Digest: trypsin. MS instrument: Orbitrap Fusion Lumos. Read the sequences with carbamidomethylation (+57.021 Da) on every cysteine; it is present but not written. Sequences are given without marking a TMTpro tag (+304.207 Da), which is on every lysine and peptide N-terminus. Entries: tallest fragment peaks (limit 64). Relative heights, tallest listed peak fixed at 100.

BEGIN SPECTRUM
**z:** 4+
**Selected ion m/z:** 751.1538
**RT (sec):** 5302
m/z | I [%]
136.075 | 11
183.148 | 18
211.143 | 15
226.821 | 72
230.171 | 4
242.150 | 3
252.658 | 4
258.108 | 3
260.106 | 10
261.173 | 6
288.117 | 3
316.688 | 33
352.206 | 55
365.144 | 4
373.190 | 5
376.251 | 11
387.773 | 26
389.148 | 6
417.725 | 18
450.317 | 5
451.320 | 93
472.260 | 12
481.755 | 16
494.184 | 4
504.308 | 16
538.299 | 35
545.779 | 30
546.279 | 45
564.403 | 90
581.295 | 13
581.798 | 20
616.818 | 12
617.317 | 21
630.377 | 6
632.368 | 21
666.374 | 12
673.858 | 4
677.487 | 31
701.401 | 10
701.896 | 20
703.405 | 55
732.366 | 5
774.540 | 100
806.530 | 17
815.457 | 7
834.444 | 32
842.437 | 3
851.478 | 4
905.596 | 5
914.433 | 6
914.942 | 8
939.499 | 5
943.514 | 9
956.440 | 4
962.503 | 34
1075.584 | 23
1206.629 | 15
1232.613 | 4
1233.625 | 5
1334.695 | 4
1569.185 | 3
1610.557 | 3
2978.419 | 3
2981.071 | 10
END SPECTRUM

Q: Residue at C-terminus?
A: Lysine [K].

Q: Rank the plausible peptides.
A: AQQAMQLMQESNYTDALPLLK (confidence 0.99)

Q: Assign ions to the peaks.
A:
136.075	imm. Y
183.148	internal LP-CO
211.143	internal LP
242.150	internal QL
258.108	internal QE
260.106	internal MQ
288.117	internal TDA
365.144	internal SNY
373.190	internal MQL
376.251	b1
387.773	y4++
389.148	internal MQE
451.320	y1
494.184	internal ESNY
504.308	b2
564.403	y2
632.368	b3
677.487	y3
703.405	b4
774.540	y4
834.444	b5
962.503	b6
1075.584	b7
1206.629	b8
1334.695	b9

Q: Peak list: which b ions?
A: b1, b2, b3, b4, b5, b6, b7, b8 and b9.

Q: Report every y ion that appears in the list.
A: y1, y2, y3 and y4.